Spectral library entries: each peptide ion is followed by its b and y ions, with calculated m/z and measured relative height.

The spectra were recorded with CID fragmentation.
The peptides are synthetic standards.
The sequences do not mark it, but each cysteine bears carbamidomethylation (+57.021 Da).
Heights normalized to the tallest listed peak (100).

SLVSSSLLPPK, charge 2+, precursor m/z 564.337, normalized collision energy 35
```
[201.123]=6 (b2)
[244.166]=3 (y2)
[300.192]=4 (b3)
[341.218]=100 (y3)
[387.224]=2 (b4)
[454.302]=5 (y4)
[464.279]=8 (y9²⁺)
[654.419]=2 (y6)
[674.372]=4 (b7)
[741.451]=4 (y7)
[787.456]=67 (b8)
[828.483]=17 (y8)
[884.509]=1 (b9)
[927.551]=18 (y9)
[981.562]=1 (b10)
```

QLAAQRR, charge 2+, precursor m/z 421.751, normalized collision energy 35
```
[175.119]=66 (y1)
[242.150]=26 (b2)
[265.662]=5 (y4²⁺)
[301.180]=12 (y5²⁺)
[313.187]=12 (b3)
[331.220]=5 (y2)
[334.696]=17 (b6²⁺)
[357.722]=21 (y6²⁺)
[384.224]=12 (b4)
[459.279]=7 (y3)
[512.283]=5 (b5)
[530.316]=21 (y4)
[601.353]=100 (y5)
[668.384]=36 (b6)
[714.437]=52 (y6)
```

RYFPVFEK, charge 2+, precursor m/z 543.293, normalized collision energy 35
```
[276.155]=12 (y2)
[282.650]=7 (b4²⁺)
[320.172]=3 (b2)
[332.184]=1 (b5²⁺)
[405.719]=6 (b6²⁺)
[423.224]=33 (y3)
[465.242]=9 (y7²⁺)
[467.240]=29 (b3)
[470.240]=6 (b7²⁺)
[522.292]=10 (y4)
[564.293]=3 (b4)
[619.345]=20 (y5)
[663.361]=100 (b5)
[766.413]=6 (y6)
[810.430]=93 (b6)
[929.477]=7 (y7)
[939.472]=95 (b7)
```

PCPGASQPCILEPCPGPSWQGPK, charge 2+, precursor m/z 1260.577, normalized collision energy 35
```
[429.246]=2 (y4)
[483.202]=4 (b5)
[570.234]=2 (b6)
[698.293]=12 (b7)
[702.357]=1 (y6)
[783.393]=1 (y14²⁺)
[799.410]=2 (y7)
[856.431]=2 (y8)
[911.934]=2 (y16²⁺)
[953.484]=30 (y9)
[955.376]=1 (b9)
[1054.998]=3 (y19²⁺)
[1068.460]=9 (b10)
[1113.515]=5 (y10)
[1132.035]=99 (y21²⁺)
[1181.544]=15 (b11)
[1210.567]=100 (y11)
[1212.051]=24 (y22²⁺)
[1310.587]=32 (b12)
[1339.610]=21 (y12)
[1452.694]=22 (y13)
[1565.778]=5 (y14)
[1567.670]=9 (b14)
[1721.744]=2 (b16)
[1725.809]=1 (y15)
[1822.861]=61 (y16)
[1950.920]=3 (y17)
```

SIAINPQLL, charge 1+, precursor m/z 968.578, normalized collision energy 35
```
[470.297]=63 (y4)
[499.287]=4 (b5)
[584.340]=22 (y5)
[596.340]=2 (b6)
[697.424]=9 (y6)
[724.399]=23 (b7)
[768.461]=8 (y7)
[837.483]=100 (b8)
[881.545]=1 (y8)
```

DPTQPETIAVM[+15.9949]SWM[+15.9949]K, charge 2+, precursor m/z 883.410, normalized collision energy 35
```
[314.135]=3 (b3)
[442.193]=18 (b4)
[442.704]=2 (y7²⁺)
[480.228]=2 (y3)
[567.260]=6 (y4)
[662.817]=13 (y11²⁺)
[668.289]=3 (b6)
[714.295]=11 (y5)
[726.847]=3 (y12²⁺)
[769.336]=4 (b7)
[777.371]=4 (y13²⁺)
[813.363]=8 (y6)
[825.897]=9 (y14²⁺)
[953.457]=4 (b9)
[997.485]=6 (y8)
[1052.526]=6 (b10)
[1098.532]=5 (y9)
[1199.561]=4 (b11)
[1227.575]=3 (y10)
[1286.593]=2 (b12)
[1324.628]=100 (y11)
[1452.686]=3 (y12)
[1472.673]=1 (b13)
[1619.708]=1 (b14)
```

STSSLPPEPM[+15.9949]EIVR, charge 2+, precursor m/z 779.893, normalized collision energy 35
```
[476.235]=11 (b5)
[542.279]=82 (y9²⁺)
[573.288]=1 (b6)
[598.821]=3 (y10²⁺)
[736.377]=1 (y13²⁺)
[760.402]=7 (y6)
[799.383]=2 (b8)
[986.498]=5 (y8)
[1083.550]=100 (y9)
[1384.667]=1 (b13)
```